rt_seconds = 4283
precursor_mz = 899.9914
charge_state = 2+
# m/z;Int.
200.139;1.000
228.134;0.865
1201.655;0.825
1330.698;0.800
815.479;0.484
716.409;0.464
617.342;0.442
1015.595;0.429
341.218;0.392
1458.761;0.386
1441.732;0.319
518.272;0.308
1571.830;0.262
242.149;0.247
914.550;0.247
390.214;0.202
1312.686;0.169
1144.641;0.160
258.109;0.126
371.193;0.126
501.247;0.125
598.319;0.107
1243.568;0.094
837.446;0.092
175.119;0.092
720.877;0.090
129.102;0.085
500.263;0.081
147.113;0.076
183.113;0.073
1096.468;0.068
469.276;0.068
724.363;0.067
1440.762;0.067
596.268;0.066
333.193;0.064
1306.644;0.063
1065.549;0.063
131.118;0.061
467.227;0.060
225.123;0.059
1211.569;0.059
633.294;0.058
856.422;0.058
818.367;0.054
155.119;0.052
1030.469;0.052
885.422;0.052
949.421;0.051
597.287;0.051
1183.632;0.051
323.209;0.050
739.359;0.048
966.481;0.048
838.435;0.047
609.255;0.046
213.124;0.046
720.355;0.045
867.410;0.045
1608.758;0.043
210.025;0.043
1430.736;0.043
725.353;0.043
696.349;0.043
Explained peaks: 147.113: y1 +K | 333.193: y2 +W | 390.214: y3 +G | 518.272: y4 +Q | 617.342: y5 +V | 716.409: y6 +V | 815.479: y7 +V | 914.550: y8 +V | 1015.595: y9 +T | 1144.641: y10 +E | 1201.655: y11 +G | 1330.698: y12 +E | 1458.761: y13 +Q | 1571.830: y14 +L | 228.134: b2 +NI | 341.218: b3 +L | 469.276: b4 +Q | 598.319: b5 +E | 885.422: b8 +GET | 129.102: y1-H2O | 500.263: y4-H2O | 501.247: y4-NH3 | 1312.686: y12-H2O | 1440.762: y13-H2O | 1441.732: y13-NH3 | 720.877: y13-H2O++ | 323.209: b3-H2O | 966.481: b9-H2O | 1065.549: b10-H2O | 200.139: a2 | 242.149: internal LQ | 258.109: internal QE | 371.193: internal LQE
Possible identities: {"NILQEGETVVVVQGWK": "very strong"}
PTMs: none; Formula: C81H131N21O25; Monoisotopic mass: 1797.9625 Da; Precursor mass error: +3.2 ppm; Intensity explained: 84%; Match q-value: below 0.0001; Precursor neutral mass: 1797.968 Da; Termini: one end was not made by the enzyme

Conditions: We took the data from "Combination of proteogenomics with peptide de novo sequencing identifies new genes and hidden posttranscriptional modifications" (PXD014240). The biological material was derived from Sordaria macrospora. Sample conditions: strain: R19027 (wild type); genotype: wild type; genome: PRJNA391581; material: mycelium; time: 7 days; medium: BMM liquid medium; method: trypsin digestion, pH 8. Digestion was done with trypsin.